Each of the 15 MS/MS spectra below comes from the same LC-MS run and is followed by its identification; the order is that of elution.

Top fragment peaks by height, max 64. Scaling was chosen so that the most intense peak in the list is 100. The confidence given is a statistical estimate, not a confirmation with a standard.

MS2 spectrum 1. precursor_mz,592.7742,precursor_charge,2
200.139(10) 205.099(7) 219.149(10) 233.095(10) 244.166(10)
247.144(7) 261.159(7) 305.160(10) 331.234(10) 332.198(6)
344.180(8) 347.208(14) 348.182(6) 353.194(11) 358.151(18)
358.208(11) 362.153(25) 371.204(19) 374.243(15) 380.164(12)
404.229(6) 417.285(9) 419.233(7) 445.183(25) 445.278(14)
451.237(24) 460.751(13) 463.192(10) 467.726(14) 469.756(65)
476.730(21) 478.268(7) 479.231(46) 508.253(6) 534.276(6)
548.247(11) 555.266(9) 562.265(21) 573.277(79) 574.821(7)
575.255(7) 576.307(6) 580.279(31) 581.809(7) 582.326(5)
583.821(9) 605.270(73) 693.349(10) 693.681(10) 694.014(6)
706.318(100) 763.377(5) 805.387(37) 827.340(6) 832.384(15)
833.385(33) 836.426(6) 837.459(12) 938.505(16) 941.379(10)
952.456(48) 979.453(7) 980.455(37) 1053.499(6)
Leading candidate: MTFVTGCSNPK
ID confidence: secure
Calculated mass: 1183.5366 Da; Precursor mass error: -2.3 ppm; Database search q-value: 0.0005
Annotated peaks: a2+ 205.099 | internal FV-CO 219.149 | b2+ 233.095 | y2+ 244.166 | internal FV 247.144 | y3+ 358.208 | b3-H2O+ 362.153 | b3+ 380.164 | a4+ 451.237 | y9-H2O++ 467.726 | y9++ 476.730 | b4+ 479.231 | y5+ 548.247 | b5-H2O+ 562.265 | b5+ 580.279 | y6+ 605.270 | y7+ 706.318 | y8+ 805.387 | b8+ 827.340 | b9+ 941.379 | y9+ 952.456 | y10+ 1053.499

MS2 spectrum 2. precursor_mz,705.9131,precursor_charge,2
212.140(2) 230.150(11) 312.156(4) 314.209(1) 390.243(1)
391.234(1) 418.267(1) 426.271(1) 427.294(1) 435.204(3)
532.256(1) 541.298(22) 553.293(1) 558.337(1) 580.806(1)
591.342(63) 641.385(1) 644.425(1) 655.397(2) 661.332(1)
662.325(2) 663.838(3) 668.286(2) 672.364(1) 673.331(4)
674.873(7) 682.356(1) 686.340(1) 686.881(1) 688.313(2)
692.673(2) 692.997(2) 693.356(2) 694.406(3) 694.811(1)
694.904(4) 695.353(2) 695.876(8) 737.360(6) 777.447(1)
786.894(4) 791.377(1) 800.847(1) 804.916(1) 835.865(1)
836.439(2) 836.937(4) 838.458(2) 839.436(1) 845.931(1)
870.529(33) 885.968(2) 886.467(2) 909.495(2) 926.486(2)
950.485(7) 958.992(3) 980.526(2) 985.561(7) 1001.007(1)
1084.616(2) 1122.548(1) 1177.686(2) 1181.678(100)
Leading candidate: TKPVDPELLALSK
ID confidence: secure
Calculated mass: 1409.8130 Da; Precursor mass error: -0.9 ppm; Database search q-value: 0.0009
Annotated peaks: b2-H2O+ 212.140 | b2+ 230.150 | internal PVD 312.156 | y6-NH3++ 314.209 | y4+ 418.267 | b4+ 426.271 | b5+ 541.298 | y11++ 591.342 | y12++ 655.397 | y8+ 870.529 | y9+ 985.561 | y10+ 1084.616 | b11+ 1177.686 | y11+ 1181.678

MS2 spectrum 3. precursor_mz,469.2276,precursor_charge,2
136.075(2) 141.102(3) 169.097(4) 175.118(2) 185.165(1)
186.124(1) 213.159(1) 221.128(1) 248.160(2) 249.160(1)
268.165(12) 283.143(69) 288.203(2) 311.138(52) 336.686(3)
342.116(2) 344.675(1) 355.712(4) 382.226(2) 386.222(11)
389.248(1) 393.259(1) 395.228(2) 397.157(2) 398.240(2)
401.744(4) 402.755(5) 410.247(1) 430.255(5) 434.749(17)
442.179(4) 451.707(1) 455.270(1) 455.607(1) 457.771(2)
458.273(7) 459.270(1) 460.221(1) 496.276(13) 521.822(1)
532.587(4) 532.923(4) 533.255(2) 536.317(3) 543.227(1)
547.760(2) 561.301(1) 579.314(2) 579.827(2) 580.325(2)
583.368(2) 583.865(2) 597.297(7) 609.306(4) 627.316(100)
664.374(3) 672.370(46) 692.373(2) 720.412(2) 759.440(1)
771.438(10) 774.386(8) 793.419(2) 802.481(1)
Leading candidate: YFMTFTK
ID confidence: secure
Calculated mass: 936.4415 Da; Precursor mass error: -0.9 ppm; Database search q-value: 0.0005
Annotated peaks: Imm-Y 136.075 | y2+ 248.160 | a2+ 283.143 | b2+ 311.138 | y3+ 395.228 | b3+ 442.179 | parent-H2O++ 460.221 | y4+ 496.276 | b4+ 543.227 | y5-H2O+ 609.306 | y5+ 627.316 | y6+ 774.386

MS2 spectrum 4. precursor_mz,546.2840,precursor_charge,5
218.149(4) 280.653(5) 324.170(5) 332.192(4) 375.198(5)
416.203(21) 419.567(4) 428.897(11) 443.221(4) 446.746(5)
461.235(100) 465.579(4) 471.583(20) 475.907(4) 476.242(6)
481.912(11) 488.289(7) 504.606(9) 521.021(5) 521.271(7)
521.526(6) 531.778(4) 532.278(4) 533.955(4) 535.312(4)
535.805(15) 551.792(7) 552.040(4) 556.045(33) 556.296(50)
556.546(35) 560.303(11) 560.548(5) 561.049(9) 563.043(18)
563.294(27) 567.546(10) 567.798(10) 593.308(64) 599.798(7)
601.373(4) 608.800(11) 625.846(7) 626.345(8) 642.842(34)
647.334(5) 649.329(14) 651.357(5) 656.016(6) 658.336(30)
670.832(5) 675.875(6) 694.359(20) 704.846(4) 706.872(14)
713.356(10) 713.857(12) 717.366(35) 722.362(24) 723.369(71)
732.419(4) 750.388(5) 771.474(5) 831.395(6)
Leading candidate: SKELLVRDEDVQVLHGFDSVENAK
ID confidence: probable
Calculated mass: 2726.3875 Da; Precursor mass error: -1.4 ppm; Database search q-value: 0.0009
Annotated peaks: y2+ 218.149 | y5++ 280.653 | y6++ 324.170 | y3+ 332.192 | b11+++ 428.897 | y4-H2O+ 443.221 | y4+ 461.235 | b12+++ 471.583 | y13+++ 481.912 | b13+++ 504.606 | y5+ 560.303 | b10++ 593.308 | y11-H2O++ 599.798 | y11++ 608.800 | b11++ 642.842 | y6+ 647.334 | y12-H2O++ 649.329 | b17+++ 656.016 | y12++ 658.336 | b18+++ 694.359 | b12++ 706.872 | y13-H2O++ 713.356 | y13-NH3++ 713.857 | y13++ 722.362 | b19+++ 723.369

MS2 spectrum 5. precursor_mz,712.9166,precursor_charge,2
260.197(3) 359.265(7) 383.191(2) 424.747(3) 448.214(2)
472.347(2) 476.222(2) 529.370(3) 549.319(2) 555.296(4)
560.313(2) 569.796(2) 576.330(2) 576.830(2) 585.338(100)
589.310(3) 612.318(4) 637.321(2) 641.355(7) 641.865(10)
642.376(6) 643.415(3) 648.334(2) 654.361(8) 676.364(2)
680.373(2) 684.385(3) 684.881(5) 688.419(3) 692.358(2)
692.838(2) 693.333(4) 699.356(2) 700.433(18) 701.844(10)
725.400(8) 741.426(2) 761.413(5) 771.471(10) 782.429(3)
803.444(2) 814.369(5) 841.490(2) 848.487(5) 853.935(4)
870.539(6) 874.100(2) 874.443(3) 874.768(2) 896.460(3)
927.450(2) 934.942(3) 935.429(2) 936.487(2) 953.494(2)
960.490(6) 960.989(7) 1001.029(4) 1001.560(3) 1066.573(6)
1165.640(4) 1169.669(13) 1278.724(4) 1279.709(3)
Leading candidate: AAIPAMVAGNGIVLK
ID confidence: secure
Calculated mass: 1423.8221 Da; Precursor mass error: -2.4 ppm; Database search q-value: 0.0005
Annotated peaks: y2+ 260.197 | y3+ 359.265 | y4+ 472.347 | y5+ 529.370 | b6+ 555.296 | y12-NH3++ 576.830 | y12++ 585.338 | y6+ 643.415 | b7+ 654.361 | y7+ 700.433 | b8+ 725.400 | y8+ 771.471 | b9+ 782.429 | y9+ 870.539 | b10+ 896.460 | b11+ 953.494 | b12+ 1066.573 | b13+ 1165.640 | y12+ 1169.669 | b14+ 1278.724

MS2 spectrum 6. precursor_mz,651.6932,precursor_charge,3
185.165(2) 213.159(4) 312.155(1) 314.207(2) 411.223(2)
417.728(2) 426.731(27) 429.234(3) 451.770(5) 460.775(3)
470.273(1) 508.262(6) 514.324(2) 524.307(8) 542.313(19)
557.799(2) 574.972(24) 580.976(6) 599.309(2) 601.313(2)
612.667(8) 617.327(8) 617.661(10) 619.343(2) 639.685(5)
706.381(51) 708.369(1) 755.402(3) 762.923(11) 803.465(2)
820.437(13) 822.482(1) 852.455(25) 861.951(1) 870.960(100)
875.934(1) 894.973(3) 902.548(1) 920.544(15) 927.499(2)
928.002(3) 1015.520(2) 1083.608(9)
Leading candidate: VLTDLPLSVYPGVESVHK
ID confidence: secure
Calculated mass: 1952.0619 Da; Precursor mass error: -2.1 ppm; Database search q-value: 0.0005
Annotated peaks: a2+ 185.165 | b2+ 213.159 | b3+ 314.207 | b4-H2O+ 411.223 | y8-H2O++ 417.728 | y8++ 426.731 | b4+ 429.234 | y4+ 470.273 | y9++ 508.262 | a5+ 514.324 | b5-H2O+ 524.307 | b5+ 542.313 | y10++ 557.799 | y16+++ 580.976 | y5+ 599.309 | y11++ 601.313 | y13++ 706.381 | y7+ 755.402 | y14++ 762.923 | y15++ 820.437 | y8+ 852.455 | y16-H2O++ 861.951 | y16++ 870.960 | b17-H2O++ 894.973 | b9-H2O+ 920.544 | y17++ 927.499 | y17++ 13C 928.002 | y9+ 1015.520 | b10-H2O+ 1083.608

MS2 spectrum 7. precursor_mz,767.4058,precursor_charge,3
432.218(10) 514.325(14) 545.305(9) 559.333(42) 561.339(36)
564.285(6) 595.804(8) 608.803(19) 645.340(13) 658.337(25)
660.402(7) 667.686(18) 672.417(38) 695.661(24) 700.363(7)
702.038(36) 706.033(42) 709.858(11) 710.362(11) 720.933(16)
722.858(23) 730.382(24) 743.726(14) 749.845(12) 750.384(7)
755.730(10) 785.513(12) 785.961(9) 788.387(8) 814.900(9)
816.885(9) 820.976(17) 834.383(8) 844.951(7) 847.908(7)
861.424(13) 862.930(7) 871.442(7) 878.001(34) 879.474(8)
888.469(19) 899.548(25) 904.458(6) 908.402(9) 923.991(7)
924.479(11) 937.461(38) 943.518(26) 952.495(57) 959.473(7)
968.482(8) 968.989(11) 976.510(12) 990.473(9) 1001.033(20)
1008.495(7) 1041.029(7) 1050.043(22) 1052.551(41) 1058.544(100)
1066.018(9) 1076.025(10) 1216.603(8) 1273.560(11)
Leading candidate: ALDDMNAEGKLDKNLIWVVR
ID confidence: secure
Calculated mass: 2299.1995 Da; Precursor mass error: -1.7 ppm; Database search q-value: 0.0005
Annotated peaks: y8++ 514.325 | y4+ 559.333 | y17+++ 667.686 | y5+ 672.417 | y18+++ 706.033 | y12++ 720.933 | y19+++ 743.726 | b14-NH3++ 749.845 | b15++ 814.900 | y14++ 820.976 | b16-NH3++ 862.930 | b16++ 871.442 | y15++ 878.001 | y7+ 899.548 | y16++ 943.518 | y17++ 1001.033 | y18++ 1058.544 | b12+ 1273.560

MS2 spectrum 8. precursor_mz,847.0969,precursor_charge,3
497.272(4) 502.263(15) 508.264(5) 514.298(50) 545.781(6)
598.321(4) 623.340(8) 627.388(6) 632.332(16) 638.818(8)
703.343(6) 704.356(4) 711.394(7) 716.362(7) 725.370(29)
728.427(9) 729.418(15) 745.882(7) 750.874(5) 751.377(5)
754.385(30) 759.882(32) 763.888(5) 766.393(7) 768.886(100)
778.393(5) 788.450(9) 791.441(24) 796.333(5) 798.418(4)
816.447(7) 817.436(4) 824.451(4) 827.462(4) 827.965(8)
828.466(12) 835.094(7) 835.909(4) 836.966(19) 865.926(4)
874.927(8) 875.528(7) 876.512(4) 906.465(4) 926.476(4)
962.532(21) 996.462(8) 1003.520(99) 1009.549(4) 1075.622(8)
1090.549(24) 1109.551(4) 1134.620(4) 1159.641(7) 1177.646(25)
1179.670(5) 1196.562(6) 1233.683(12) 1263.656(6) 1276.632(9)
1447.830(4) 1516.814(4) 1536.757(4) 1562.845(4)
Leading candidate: ELHGEKVDIIEWSPDPSTFIAR
ID confidence: probable
Calculated mass: 2538.2755 Da; Precursor mass error: -2.6 ppm; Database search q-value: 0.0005
Annotated peaks: y9++ 502.263 | y10++ 545.781 | b11++ 632.332 | y11++ 638.818 | y12++ 703.343 | b12-H2O++ 716.362 | b12++ 725.370 | y13-H2O++ 750.874 | y13-H2O++ 13C 751.377 | y13++ 759.882 | y20+++ 766.393 | b13++ 768.886 | y7+ 791.441 | b15-H2O++ 865.926 | b15++ 874.927 | y8+ 906.465 | y9+ 1003.520 | y10+ 1090.549 | b10+ 1134.620 | b11+ 1263.656 | y11+ 1276.632 | b13+ 1536.757

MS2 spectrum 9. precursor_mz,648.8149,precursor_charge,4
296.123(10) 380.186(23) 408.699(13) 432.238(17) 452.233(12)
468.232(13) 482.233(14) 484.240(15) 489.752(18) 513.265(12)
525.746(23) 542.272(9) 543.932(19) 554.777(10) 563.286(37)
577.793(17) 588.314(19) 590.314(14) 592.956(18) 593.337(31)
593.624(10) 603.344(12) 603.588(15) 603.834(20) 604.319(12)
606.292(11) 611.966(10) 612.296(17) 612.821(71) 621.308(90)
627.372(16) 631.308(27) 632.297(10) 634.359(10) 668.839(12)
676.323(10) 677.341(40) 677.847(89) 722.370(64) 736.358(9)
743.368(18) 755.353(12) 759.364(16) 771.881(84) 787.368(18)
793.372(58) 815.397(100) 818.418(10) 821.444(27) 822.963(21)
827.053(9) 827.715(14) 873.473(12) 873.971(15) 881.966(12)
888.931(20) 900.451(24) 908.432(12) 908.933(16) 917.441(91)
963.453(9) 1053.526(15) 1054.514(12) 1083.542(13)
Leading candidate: ITDGPFQGFSGMISEVDNDHGKLK
ID confidence: secure
Calculated mass: 2591.2326 Da; Precursor mass error: -0.8 ppm; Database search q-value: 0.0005
Annotated peaks: y12+++ 452.233 | b5+ 484.240 | y15+++ 543.932 | y10++ 577.793 | y16+++ 592.956 | y17+++ 611.966 | y11-H2O++ 612.296 | y11++ 621.308 | b6+ 631.308 | y12-H2O++ 668.839 | y12++ 677.847 | y13++ 743.368 | b7+ 759.364 | y14++ 771.881 | y22+++ 793.372 | y15++ 815.397 | y23+++ 827.053 | y16++ 888.931 | y17-H2O++ 908.432 | y17-NH3++ 908.933 | y17++ 917.441 | b9+ 963.453

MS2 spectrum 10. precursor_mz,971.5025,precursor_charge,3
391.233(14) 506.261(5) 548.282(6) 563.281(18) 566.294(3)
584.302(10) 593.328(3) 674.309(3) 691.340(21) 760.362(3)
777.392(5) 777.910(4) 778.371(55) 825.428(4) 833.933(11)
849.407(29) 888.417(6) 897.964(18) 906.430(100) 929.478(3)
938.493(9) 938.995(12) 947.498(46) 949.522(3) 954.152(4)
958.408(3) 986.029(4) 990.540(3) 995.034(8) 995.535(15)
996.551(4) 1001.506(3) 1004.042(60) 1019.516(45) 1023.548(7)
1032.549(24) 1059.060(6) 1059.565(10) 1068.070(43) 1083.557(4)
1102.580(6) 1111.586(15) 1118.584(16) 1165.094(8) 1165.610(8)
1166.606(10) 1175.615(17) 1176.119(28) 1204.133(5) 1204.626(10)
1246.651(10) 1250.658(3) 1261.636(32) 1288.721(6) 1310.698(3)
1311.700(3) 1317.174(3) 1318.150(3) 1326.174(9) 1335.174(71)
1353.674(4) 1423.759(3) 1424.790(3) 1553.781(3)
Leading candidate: AGPSTGLPTKTEQGDLLQVLGASQGDFPK
ID confidence: probable
Calculated mass: 2911.4927 Da; Precursor mass error: -2.4 ppm; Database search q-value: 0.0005
Annotated peaks: y3+ 391.233 | y4+ 506.261 | y5+ 563.281 | b7-H2O+ 566.294 | b7+ 584.302 | y6-NH3+ 674.309 | y6+ 691.340 | y7-H2O+ 760.362 | b16++ 777.392 | y7+ 778.371 | b17-NH3++ 825.428 | b17++ 833.933 | y8+ 849.407 | y9-H2O+ 888.417 | b18++ 897.964 | y9+ 906.430 | b19-H2O++ 938.493 | b19-H2O++ 13C 938.995 | b19++ 947.498 | b20-H2O++ 995.034 | b20-NH3++ 995.535 | y10-H2O+ 1001.506 | b20++ 1004.042 | y10+ 1019.516 | b21-H2O++ 1023.548 | b21++ 1032.549 | b22-H2O++ 1059.060 | b22-NH3++ 1059.565 | b22++ 1068.070 | b23-H2O++ 1102.580 | b23++ 1111.586 | y11+ 1118.584 | y22++ 1165.094 | b24-H2O++ 1166.606 | b24++ 1175.615 | b24++ 13C 1176.119 | b25++ 1204.133 | b25++ 13C 1204.626 | y12+ 1246.651 | b26++ 1261.636 | b27-H2O++ 1326.174 | b27++ 1335.174 | b16+ 1553.781

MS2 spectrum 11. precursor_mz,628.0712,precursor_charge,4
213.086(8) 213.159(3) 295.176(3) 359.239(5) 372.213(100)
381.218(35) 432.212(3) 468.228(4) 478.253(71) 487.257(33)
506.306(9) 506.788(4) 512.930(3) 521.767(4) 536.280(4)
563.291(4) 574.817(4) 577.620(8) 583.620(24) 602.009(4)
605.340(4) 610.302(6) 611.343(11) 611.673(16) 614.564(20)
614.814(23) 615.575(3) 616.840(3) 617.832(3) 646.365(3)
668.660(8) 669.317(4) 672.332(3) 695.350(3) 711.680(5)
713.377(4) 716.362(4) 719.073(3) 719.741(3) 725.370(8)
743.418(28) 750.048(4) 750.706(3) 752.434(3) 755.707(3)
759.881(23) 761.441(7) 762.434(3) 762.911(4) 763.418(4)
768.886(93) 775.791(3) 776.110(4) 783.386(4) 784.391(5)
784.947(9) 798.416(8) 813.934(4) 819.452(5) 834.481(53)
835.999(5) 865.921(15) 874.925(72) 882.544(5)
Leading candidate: EIHGEKIDIIDWSPDPGTFIAR
ID confidence: probable
Calculated mass: 2508.2649 Da; Precursor mass error: -3.7 ppm; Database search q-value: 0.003
Annotated peaks: internal PD 213.086 | y5-H2O++ 295.176 | y3+ 359.239 | y7-H2O++ 372.213 | y7++ 381.218 | y9-H2O++ 478.253 | y9++ 487.257 | y4+ 506.306 | b13+++ 512.930 | y10-H2O++ 521.767 | b10++ 574.817 | b15+++ 583.620 | y11-H2O++ 614.814 | y6-H2O+ 646.365 | b18+++ 668.660 | b12-H2O++ 716.362 | b12++ 725.370 | y7-H2O+ 743.418 | b13-H2O++ 759.881 | b13++ 768.886 | b15-H2O++ 865.921 | b15++ 874.925

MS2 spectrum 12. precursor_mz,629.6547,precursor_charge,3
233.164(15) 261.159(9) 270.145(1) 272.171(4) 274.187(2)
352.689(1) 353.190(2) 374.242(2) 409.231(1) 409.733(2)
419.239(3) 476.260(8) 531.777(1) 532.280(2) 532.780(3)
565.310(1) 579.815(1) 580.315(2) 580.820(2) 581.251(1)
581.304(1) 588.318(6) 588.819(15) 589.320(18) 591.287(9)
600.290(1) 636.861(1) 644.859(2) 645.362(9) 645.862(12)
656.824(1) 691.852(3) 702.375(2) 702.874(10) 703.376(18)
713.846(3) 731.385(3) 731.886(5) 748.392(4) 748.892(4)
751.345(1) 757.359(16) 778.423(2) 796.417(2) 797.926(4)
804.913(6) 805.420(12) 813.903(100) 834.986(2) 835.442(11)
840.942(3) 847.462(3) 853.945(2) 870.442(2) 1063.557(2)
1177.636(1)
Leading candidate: FILSNLYDFADSEKPK
ID confidence: probable
Calculated mass: 1885.9462 Da; Precursor mass error: -2.1 ppm; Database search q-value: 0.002
Annotated peaks: a2+ 233.164 | b2+ 261.159 | b3+ 374.242 | y10++ 600.290 | y11++ 656.824 | y12++ 713.846 | y13++ 757.359 | y14++ 813.903 | y15++ 870.442

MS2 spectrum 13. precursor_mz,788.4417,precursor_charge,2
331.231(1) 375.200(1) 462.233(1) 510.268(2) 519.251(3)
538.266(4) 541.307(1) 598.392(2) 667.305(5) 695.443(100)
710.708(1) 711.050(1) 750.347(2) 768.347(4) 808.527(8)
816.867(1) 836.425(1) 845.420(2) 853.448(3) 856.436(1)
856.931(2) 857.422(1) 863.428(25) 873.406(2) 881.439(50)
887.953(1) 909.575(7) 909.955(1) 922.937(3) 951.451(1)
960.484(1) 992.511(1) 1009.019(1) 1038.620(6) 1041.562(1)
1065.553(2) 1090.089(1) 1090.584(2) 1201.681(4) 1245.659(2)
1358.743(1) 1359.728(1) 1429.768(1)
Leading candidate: GGLFYETLPPGLLAK
ID confidence: secure
Calculated mass: 1574.8708 Da; Precursor mass error: -1.3 ppm; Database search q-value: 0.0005
Annotated peaks: y3+ 331.231 | b4+ 375.200 | a5+ 510.268 | b5+ 538.266 | y6+ 598.392 | b6+ 667.305 | y7+ 695.443 | b7-H2O+ 750.347 | b7+ 768.347 | y8+ 808.527 | a8+ 853.448 | b8-H2O+ 863.428 | b8+ 881.439 | y9+ 909.575 | b9-H2O+ 960.484 | y10+ 1038.620 | y11+ 1201.681 | b12+ 1245.659 | b13+ 1358.743 | b14+ 1429.768

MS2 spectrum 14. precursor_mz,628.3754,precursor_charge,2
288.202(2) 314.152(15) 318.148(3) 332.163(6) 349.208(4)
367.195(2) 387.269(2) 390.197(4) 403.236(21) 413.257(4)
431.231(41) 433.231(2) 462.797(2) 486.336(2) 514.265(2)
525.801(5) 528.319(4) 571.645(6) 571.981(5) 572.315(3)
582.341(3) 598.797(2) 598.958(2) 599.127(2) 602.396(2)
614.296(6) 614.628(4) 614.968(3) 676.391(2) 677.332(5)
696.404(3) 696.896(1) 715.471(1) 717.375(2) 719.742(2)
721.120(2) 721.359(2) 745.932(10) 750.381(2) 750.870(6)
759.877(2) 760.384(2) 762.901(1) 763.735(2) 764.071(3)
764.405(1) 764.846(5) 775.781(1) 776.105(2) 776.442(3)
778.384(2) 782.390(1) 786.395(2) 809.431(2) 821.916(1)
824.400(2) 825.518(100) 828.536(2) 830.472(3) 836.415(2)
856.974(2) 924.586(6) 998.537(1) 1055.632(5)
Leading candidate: LSMVPLEVVLR
ID confidence: secure
Calculated mass: 1254.7370 Da; Precursor mass error: -0.6 ppm; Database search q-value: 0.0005
Annotated peaks: y2+ 288.202 | b3-H2O+ 314.152 | internal SMV 318.148 | b3+ 332.163 | y3+ 387.269 | a4+ 403.236 | y7++ 413.257 | b4+ 431.231 | y8++ 462.797 | y4+ 486.336 | y9++ 528.319 | y7+ 825.518 | y8+ 924.586 | y9+ 1055.632

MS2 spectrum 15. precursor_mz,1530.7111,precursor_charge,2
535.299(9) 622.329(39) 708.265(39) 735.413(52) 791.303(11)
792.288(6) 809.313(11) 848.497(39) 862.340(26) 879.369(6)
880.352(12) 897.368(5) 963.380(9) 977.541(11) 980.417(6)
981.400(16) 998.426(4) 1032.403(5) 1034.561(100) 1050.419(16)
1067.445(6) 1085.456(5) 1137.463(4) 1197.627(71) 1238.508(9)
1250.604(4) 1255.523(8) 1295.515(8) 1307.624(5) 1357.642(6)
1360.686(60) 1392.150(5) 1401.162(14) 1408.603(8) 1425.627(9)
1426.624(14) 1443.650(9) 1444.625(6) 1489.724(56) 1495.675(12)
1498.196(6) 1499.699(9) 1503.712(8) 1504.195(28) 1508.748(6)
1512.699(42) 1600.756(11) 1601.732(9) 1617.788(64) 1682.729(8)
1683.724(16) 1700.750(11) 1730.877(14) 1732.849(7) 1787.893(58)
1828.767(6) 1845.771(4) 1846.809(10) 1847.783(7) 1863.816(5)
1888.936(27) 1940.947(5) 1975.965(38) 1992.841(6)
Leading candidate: QMSTNYTATSSTGLQEYYGEILSNVFR
ID confidence: secure
Calculated mass: 3059.4182 Da; Precursor mass error: -3.5 ppm; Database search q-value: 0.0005
Annotated peaks: y4+ 535.299 | y5+ 622.329 | b6-NH3+ 708.265 | y6+ 735.413 | b7-NH3+ 809.313 | y7+ 848.497 | b8-H2O+ 879.369 | b8-NH3+ 880.352 | b8+ 897.368 | y8+ 977.541 | b9-H2O+ 980.417 | b9-NH3+ 981.400 | b9+ 998.426 | y9+ 1034.561 | b10-H2O+ 1067.445 | b10+ 1085.456 | y10+ 1197.627 | b12-H2O+ 1255.523 | y24++ 1357.642 | y11+ 1360.686 | y25-H2O++ 1392.150 | y25++ 1401.162 | b14-H2O+ 1425.627 | b14-NH3+ 1426.624 | b14+ 1443.650 | y12+ 1489.724 | y13-NH3+ 1600.756 | y13+ 1617.788 | b16-H2O+ 1682.729 | b16-NH3+ 1683.724 | b16+ 1700.750 | y14+ 1730.877 | y15+ 1787.893 | b17-H2O+ 1845.771 | b17+ 1863.816 | y16+ 1888.936 | y17+ 1975.965

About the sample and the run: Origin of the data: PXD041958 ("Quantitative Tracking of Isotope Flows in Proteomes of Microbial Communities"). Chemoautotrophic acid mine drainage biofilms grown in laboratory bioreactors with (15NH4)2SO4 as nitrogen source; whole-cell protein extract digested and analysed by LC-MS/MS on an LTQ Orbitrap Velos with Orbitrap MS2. Recorded for this sample: organism: acid mine drainage microbial community; material: biofilm; time: time point 0; setting: laboratory bioreactor, 40 °C, aerobic. The proteins were cleaved with trypsin. Spectra were recorded on LTQ Orbitrap Velos using CID fragmentation.